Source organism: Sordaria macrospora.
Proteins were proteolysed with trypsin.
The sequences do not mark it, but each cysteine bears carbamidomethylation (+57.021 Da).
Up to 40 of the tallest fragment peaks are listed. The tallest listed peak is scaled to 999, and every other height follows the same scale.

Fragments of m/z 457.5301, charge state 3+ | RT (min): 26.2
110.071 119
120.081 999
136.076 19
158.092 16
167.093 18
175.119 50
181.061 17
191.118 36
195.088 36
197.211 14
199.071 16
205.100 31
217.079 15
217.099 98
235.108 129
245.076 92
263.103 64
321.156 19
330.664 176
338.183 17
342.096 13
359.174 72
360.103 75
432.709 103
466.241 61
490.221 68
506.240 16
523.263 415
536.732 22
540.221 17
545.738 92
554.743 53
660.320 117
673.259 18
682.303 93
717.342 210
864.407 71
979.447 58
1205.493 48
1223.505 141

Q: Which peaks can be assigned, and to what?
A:
  110.071 Imm-H
  120.081 Imm-F
  136.076 Imm-Y
  158.092 y1-NH3+
  167.093 internal-GH-CO
  175.119 y1+
  195.088 internal-GH
  235.108 a2+
  245.076 internal-DE
  263.103 b2+
  321.156 y2-NH3+
  330.664 y6++
  338.183 y2+
  359.174 y7++
  360.103 internal-DED
  432.709 y8++
  466.241 y4+
  490.221 y9++
  506.240 y5-NH3+
  523.263 y5+
  545.738 y10-H2O++
  554.743 y10++
  660.320 y6+
  717.342 y7+
  864.407 y8+
  1205.493 y11-H2O+
  1223.505 y11+

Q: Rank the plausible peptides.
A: FDEDFGHGGAYR
Est. probability: 99%

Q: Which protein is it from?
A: Attractin/MKLN-like beta-propeller domain-containing protein (SMACR_08932, A0A8S8ZS68), residues 726 to 737.

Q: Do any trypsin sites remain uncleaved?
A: Missed cleavages: none.

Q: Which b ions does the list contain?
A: b2.

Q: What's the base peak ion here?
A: m/z 120.081 is assigned as Imm-F, that is, the immonium ion of phenylalanine.